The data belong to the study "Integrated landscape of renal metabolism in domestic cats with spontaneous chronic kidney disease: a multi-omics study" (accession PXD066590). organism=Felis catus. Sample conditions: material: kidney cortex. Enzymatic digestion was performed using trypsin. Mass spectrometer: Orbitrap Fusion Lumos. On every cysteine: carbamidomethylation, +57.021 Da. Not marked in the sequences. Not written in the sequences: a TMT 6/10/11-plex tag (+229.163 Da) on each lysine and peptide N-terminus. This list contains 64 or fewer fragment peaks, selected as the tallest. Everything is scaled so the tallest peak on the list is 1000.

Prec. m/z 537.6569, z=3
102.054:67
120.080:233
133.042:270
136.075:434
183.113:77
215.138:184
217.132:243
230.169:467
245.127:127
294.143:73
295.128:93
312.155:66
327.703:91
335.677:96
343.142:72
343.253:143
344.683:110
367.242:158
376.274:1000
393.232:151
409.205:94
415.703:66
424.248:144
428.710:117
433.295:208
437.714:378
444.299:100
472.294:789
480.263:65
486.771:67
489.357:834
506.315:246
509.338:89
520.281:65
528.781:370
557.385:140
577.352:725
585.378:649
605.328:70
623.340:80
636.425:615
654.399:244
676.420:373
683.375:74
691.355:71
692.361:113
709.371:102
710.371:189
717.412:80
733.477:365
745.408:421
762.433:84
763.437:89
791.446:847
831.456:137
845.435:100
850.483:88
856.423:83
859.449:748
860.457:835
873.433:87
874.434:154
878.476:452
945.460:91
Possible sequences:
#1 YLAVDSPFLK (99%)
Chemical formula: C72[13C]8H125N13[15N]2O19
Monoisotopic mass: 1609.9485 Da
Error: +0.2 ppm
Precursor neutral mass: 1609.949 Da
Order not fixed by the main ion series: none
Matched peaks:
mz,ion
376.27,y1+
489.36,y2+
636.43,y3+
733.48,y4+
367.24,y4++
393.23,b1+
506.32,b2+
577.35,b3+
676.42,b4+
791.45,b5+
878.48,b6+
850.48,a6+
217.13,internal PF-CO
245.13,internal PF
120.08,immonium F
136.08,immonium Y
230.17,cleaved tag